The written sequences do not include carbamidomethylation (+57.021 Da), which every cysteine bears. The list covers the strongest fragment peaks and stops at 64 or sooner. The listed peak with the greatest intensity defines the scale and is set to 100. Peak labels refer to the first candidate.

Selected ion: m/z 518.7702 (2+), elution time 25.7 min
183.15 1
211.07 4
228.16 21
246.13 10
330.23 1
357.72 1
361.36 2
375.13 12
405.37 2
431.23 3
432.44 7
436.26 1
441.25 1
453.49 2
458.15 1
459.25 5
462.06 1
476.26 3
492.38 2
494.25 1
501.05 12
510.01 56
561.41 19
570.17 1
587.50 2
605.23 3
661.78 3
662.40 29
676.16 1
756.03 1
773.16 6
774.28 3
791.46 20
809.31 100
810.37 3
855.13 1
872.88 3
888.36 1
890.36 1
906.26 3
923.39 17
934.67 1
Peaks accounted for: 246.13 -> y2, 361.36 -> y3, 432.44 -> y4, 561.41 -> y5, 662.40 -> y6, 809.31 -> y7, 405.37 -> y7++, 923.39 -> y8, 228.16 -> b2, 375.13 -> b3, 476.26 -> b4, 605.23 -> b5, 791.46 -> b7, 211.07 -> b2-NH3, 459.25 -> b4-NH3, 510.01 -> prec-H2O++, 810.37 -> y7 isotope
Best hit: INFTEADVK
How sure: 0.99
Mods: none; Chemical formula: C46H73N11O16; Calculated mass: 1035.5237 Da; Precursor mass error: +2.1 ppm; Explained intensity: 84%; Backbone bonds with an ion: 7 of 8; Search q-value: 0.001; Protein: Large ribosomal subunit protein bL21 (rplU, A0A1F2PGC4); Taxon: Acetobacterium wieringae; Precursor neutral mass: 1035.526 Da; Order not fixed by the main ion series: V8-K9

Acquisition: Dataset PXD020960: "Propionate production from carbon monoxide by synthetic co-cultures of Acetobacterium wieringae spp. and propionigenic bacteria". Organisms in this study: Acetobacterium wieringae and Anaerotignum neopropionicum DSM 3847. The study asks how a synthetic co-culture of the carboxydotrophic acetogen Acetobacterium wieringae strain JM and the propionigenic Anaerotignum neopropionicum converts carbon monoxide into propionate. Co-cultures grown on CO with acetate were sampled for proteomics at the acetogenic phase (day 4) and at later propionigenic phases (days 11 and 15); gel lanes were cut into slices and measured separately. The sample: strain: Acetobacterium wieringae strain JM + Anaerotignum neopropionicum DSM 3847; material: cell pellet; treatment: carbon monoxide with 20 mM acetate; medium: basal medium with 1 mM formate, 0.1 g/L yeast extract, 20 mM acetate, CO/N2/CO2 (50:30:20) headspace; time: day 15; extract: SDS lysate, in-gel trypsin digest; fraction: gel slice 4. Proteins were digested with trypsin. The peptide ions were fragmented by CID; the mass spectrometer was LTQ Orbitrap. Low-resolution MS/MS; allow 0.5 m/z on fragment masses.